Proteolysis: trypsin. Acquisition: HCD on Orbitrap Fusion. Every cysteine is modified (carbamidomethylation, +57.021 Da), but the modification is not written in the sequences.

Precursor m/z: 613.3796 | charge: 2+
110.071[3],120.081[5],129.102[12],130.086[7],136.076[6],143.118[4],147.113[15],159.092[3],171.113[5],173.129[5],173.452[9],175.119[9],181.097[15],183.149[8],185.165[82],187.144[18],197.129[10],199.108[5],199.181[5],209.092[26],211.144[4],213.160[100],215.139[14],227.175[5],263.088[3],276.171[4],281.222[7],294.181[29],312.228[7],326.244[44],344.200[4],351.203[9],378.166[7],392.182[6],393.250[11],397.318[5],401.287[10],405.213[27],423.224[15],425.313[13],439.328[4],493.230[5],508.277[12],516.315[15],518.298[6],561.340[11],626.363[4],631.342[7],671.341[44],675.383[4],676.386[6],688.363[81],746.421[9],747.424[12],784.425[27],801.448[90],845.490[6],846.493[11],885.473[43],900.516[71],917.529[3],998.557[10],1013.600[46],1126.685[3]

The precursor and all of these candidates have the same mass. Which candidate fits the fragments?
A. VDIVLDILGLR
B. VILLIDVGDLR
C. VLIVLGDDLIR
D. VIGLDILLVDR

C. How many b and y ions does each candidate match? 2 for A, 7 for B, 12 for C and 4 for D.

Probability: 99%
Peak identities:
| m/z | ion |
|---|---|
| 213.160 | b2 |
| 801.448 | y7 |
| 185.165 | a2 |
| 688.363 | y6 |
| 900.516 | y8 |
| 1013.600 | y9 |
| 326.244 | b3 |
| 671.341 | y6-NH3 |
| 784.425 | y7-NH3 |
| 516.315 | y4 |
| 425.313 | b4 |
| 401.287 | y3 |
| 175.119 | y1 |
| 631.342 | y5 |
| 397.318 | a4 |
| 227.175 | LI internal |
| 199.181 | LI-CO internal |
| 171.113 | LG internal |
| 439.328 | LIVL internal |
| 143.118 | LG-CO internal |
| 1126.685 | y10 |